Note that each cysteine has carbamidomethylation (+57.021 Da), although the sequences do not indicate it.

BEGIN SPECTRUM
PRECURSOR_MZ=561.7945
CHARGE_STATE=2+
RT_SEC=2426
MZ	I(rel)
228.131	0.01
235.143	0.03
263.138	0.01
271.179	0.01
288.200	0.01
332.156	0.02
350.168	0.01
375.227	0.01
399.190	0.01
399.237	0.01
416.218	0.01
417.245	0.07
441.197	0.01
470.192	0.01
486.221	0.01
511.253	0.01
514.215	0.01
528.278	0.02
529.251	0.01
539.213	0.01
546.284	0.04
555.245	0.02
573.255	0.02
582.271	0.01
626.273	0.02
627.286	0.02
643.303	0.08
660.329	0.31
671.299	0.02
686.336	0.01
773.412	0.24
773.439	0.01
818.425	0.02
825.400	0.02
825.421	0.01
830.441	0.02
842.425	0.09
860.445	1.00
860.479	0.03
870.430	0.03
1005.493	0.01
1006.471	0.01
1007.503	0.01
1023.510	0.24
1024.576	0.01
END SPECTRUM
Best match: VYSLNEELR, probability 99%
Mods: none; Chemical formula: C49H79N13O17; Precursor error: +2.5 ppm; Bonds covered: 7 of 8; Measured neutral mass: 1121.574 Da; Order taken from the database: L8-R9
What each peak is: 228.13 (LN internal), 235.14 (a2+), 263.14 (b2+), 271.18 (y2-NH3+), 288.20 (y2+), 332.16 (b3-H2O+), 350.17 (b3+), 399.24 (y3-H2O+), 417.25 (y3+), 486.22 (LNEE internal), 528.28 (y4-H2O+), 546.28 (y4+), 643.30 (y5-NH3+), 660.33 (y5+), 773.41 (y6+), 860.45 (y7+), 1005.49 (y8-H2O+), 1023.51 (y8+)

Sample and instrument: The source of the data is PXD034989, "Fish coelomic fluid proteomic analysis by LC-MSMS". The digesting enzyme was trypsin. Run on timsTOF Pro.